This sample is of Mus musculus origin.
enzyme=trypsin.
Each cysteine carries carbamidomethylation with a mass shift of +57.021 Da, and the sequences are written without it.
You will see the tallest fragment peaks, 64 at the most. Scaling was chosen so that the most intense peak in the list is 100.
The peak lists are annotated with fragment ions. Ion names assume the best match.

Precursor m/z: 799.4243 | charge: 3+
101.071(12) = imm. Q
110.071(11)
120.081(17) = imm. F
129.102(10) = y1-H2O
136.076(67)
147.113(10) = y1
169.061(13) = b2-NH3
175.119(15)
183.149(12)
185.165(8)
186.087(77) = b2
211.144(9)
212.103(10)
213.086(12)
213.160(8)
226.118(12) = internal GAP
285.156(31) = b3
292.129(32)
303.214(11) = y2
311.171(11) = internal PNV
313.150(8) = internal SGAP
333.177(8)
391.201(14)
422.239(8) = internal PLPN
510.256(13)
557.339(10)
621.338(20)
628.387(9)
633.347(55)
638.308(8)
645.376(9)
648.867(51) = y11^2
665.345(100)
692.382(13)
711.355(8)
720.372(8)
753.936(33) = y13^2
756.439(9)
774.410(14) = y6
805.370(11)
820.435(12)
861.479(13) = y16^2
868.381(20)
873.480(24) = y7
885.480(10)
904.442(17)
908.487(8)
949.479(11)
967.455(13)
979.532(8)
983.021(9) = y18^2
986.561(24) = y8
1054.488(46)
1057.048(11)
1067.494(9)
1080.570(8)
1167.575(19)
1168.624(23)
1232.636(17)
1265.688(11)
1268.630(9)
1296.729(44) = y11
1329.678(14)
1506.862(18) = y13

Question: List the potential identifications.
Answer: GQVFDQSGAPLPNVIVEVQDRK (near certain)
Another precursor seems to contribute: YQVLDGEVYPPSVEQASVLM(ox)R/3 at m/z 799.40, with 175.12 y1; 292.13 b2; 621.34 y5; 805.37 b7; 820.44 y7; 904.44 b8; 949.48 y8; 1232.64 y11; 1329.68 y12